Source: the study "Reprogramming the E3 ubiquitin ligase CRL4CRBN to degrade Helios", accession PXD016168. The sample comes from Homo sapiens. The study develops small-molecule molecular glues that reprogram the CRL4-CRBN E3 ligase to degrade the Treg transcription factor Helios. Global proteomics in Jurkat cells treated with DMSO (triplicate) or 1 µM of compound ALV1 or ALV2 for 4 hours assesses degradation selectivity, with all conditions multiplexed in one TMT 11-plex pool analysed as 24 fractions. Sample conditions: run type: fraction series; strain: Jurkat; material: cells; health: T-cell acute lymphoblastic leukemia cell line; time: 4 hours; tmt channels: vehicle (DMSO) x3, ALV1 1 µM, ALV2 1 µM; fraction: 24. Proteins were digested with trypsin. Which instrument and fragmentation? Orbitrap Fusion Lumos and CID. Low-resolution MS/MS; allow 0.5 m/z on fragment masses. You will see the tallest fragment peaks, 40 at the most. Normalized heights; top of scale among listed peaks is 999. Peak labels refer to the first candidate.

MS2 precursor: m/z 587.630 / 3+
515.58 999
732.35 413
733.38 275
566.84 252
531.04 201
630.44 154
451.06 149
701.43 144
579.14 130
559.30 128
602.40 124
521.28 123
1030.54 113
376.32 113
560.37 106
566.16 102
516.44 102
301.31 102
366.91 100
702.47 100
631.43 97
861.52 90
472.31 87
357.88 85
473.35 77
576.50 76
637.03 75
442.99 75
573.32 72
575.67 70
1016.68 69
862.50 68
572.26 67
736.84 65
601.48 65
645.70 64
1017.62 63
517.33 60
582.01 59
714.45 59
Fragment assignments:
m/z 472.31: y4
m/z 559.30: y5 +S
m/z 630.44: y6 +A
m/z 701.43: y7 +A
m/z 861.52: y8 +C[+57.0215]
m/z 515.58: y10²⁺ +PA
m/z 601.48: b3 +[+229.1629]-FHS
m/z 301.31: b3²⁺
m/z 732.35: b4 +M
m/z 366.91: b4²⁺
m/z 451.06: b6²⁺ +PA
m/z 531.04: b7²⁺ +C[+57.0215]
m/z 566.16: b8²⁺ +A
m/z 714.45: b4-H2O
m/z 573.32: a3
Assignment: [+229.1629]-FHSMPAC[+57.0215]AASSLPR
ID confidence: 99%
Alternative assignments: none found
Formula: C73[13C]4H122N21[15N]O21S2
Calculated mass: 1759.8701 Da
Share of listed intensity explained: 53%
Backbone bonds with an ion: 7 of 13
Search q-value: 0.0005
From protein: SEC14-like protein 1 (SEC14L1, Q92503)
Position in protein: 638-651